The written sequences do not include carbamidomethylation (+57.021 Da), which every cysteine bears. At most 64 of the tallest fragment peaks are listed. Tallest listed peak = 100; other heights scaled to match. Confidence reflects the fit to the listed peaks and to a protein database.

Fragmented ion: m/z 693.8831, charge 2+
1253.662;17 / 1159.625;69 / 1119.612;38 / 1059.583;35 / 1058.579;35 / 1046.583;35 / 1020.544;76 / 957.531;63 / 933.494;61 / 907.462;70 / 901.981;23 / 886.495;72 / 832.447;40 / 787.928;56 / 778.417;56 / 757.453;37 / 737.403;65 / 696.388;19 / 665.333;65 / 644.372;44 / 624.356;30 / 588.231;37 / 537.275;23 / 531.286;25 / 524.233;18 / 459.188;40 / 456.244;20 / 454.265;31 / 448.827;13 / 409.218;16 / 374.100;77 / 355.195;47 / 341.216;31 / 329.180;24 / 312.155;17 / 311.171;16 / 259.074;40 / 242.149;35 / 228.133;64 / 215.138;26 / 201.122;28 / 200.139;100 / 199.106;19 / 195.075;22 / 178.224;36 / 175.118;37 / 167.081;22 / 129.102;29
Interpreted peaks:
- y1, 175.118
- y4, 531.286
- y5, 644.372
- y6, 757.453
- y7, 886.495
- y8, 957.531
- y9, 1058.579
- y10, 1159.625
- b2, 228.133
- b3, 329.180
- b3-H2O, 311.171
- b3-NH3, 312.155
- a2, 200.139
- y9 iso1, 1059.583
Ranked matches:
* NLTTAEILEQVR: high, 99%
PTMs: none
Error: +0.1 ppm
Explained intensity: 34%
Bond coverage: 8 of 11
Protein match: Probable dual-specificity RNA methyltransferase RlmN (rlmN, A0QVE4)
Position in protein: 143-154
Taxon: Mycolicibacterium smegmatis
Residues the ladder does not order: N1-L2, E9-V11

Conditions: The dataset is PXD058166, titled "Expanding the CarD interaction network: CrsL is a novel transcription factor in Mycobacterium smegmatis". Origin (species): Mycolicibacterium smegmatis. Sample conditions: material: cells; genotype: CarD-FLAG; treatment: anhydrotetracycline induction; dose: 1 ng/mL anhydrotetracycline; time: stationary phase (24 h); medium: Middlebrook 7H9 with 0.2% glycerol and 0.05% Tween 80; extract: anti-FLAG immunoprecipitation eluate. Proteins were cut into peptides with trypsin. Measured on Orbitrap Fusion Lumos (HCD).